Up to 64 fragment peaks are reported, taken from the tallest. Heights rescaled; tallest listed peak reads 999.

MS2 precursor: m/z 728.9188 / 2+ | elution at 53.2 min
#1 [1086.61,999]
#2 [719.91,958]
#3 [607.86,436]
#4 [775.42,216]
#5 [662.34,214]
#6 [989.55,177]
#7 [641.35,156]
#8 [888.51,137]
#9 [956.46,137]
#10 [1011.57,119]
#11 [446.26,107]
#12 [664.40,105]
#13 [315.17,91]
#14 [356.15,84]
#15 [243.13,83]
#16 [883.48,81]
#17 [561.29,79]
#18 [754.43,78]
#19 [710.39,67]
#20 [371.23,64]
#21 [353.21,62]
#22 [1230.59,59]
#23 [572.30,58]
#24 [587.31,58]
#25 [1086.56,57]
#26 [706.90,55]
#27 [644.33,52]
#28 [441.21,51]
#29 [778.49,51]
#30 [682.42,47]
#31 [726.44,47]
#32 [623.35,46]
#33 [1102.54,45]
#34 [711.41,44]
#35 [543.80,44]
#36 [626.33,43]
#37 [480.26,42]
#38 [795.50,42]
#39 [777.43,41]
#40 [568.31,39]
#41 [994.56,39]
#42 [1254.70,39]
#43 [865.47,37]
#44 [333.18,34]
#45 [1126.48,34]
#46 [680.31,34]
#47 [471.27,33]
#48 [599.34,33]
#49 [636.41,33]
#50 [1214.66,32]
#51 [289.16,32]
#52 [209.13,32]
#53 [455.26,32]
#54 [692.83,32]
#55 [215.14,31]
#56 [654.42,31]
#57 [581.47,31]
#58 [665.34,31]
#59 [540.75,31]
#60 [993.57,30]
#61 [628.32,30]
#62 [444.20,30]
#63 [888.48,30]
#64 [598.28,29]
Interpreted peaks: 333.18 y3 +EGK; 446.26 y4 +L; 561.29 y5 +D; 662.34 y6 +T; 775.42 y7 +I; 888.51 y8 +I; 989.55 y9 +T; 1086.61 y10 +P; 543.80 y10(2+); 607.86 y11(2+) +K; 664.40 y12(2+) +I; 243.13 b2 +EI; 371.23 b3 +K; 682.42 b6 +PTI; 795.50 b7 +I; 1011.57 b9 +TD; 315.17 y3-H2O; 644.33 y6-H2O; 599.34 y11-NH3(2+); 353.21 b3-H2O; 993.57 b9-H2O; 994.56 b9-NH3; 215.14 a2; 654.42 a6; 719.91 precursor-H2O(2+); 641.35 int(PTIITD)
Plausible peptides: {"EIKPTIITDLEGK": 0.99}
Calculated mass: 1455.8185 Da; Measured neutral mass: 1455.823 Da

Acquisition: The biological source of the sample is Adineta vaga. Digestion was done with trypsin. The mass spectrometer was timsTOF Pro.